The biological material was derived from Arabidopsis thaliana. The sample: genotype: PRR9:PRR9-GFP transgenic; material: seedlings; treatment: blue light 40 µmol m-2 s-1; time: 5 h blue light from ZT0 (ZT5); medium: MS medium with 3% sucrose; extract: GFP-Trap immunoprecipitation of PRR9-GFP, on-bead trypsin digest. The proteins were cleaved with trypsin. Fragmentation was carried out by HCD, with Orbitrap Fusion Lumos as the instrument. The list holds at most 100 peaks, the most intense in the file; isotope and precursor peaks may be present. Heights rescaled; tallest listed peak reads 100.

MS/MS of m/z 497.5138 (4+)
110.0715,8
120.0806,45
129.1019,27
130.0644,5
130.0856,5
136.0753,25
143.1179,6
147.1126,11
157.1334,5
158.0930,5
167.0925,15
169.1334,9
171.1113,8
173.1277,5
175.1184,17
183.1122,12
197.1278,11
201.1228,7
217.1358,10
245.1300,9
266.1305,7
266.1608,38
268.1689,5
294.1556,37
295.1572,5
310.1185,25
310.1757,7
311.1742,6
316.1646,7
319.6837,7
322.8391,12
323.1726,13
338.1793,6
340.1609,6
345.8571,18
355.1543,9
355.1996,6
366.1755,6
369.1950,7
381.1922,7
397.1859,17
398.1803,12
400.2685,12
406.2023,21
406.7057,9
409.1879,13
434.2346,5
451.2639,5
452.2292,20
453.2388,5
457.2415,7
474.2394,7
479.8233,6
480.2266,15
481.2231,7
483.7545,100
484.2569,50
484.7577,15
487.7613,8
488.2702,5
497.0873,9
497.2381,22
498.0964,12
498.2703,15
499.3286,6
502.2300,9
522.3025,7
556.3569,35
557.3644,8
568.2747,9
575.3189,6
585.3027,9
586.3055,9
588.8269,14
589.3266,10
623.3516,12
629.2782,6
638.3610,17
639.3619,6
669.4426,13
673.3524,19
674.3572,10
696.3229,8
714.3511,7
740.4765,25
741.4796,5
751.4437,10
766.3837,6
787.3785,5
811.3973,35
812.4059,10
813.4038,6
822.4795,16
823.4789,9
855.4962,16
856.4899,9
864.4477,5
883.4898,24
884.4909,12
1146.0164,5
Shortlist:
  H[+57.0215]VPQHRPGPLPEQFYK | tentative
  [+57.0215]-HVPQHRPGPLPEQFYK | speculative
Measured neutral mass: 1986.026 Da
Fragment annotation (best match): 483.7545 [b8^2]; 484.2569 [b8^2 iso1]; 120.0806 [imm(F)]; 266.1608 [a2]; 294.1556 [b2]; 811.3973 [y6]; 129.1019 [y1-18]; 136.0753 [imm(Y)]; 406.2023 [y6^2]; 673.3524 [internal PQHRPG]; 484.7577 [b8^2 iso2]; 167.0925 [a1]; 588.8269 [b10^2]; 323.1726 [b8^3 iso1]; 322.8391 [b8^3]; 147.1126 [y1]; 812.4059 [y6 iso1]; 589.3266 [b10^2 iso1]; 674.3572 [internal PQHRPG iso1]; 585.3027 [y4]; 406.7057 [y6^2 iso1]; 502.2300 [internal PEQF]; 568.2747 [y4-17]; 110.0715 [imm(H)]; 457.2415 [y3]; 714.3511 [y5]; 310.1757 [y2]; 813.4038 [y6 iso2]; 130.0856 [y1-17]; 295.1572 [b2 iso1]